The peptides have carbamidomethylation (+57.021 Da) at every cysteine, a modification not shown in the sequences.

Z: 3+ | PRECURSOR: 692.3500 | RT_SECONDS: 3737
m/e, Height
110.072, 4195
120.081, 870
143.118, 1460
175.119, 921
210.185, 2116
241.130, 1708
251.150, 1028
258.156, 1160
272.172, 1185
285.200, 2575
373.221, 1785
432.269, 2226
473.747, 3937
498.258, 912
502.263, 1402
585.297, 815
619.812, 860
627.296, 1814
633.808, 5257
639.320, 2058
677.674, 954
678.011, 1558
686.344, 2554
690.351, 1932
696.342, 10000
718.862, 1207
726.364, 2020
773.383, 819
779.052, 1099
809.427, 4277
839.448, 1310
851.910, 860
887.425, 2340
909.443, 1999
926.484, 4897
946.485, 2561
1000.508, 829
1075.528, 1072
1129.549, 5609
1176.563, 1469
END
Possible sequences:
- TRPTETSNLEHLGHETPR (prob. 0.99)
Molecular formula: C86H139N29O31
Monoisotopic mass: 2074.0192 Da
Error: +4.3 ppm
Bonds covered: 14 of 17
From protein: N-acetylglucosamine-1-phosphotransferase subunit gamma (GNPTG, Q9UJJ9)
Residues: 271-288
Organism: Homo sapiens
Identified fragments:
696.342: y6
1129.549: b10
633.808: b11(2+)
809.427: y7
110.072: imm(H)
473.747: y8(2+)
946.485: y8
686.344: b6
887.425: b8
639.320: y5
909.443: y16(2+)
690.351: b12(2+)
373.221: y3
241.130: b2-17
502.263: y4
718.862: b13(2+)
272.172: y2
258.156: b2
1075.528: y9
251.150: int(HL)
175.119: y1
851.910: b15(2+)
1000.508: b9
773.383: b7
585.297: b5

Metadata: Sample from Homo sapiens. The peptide ions were fragmented by HCD.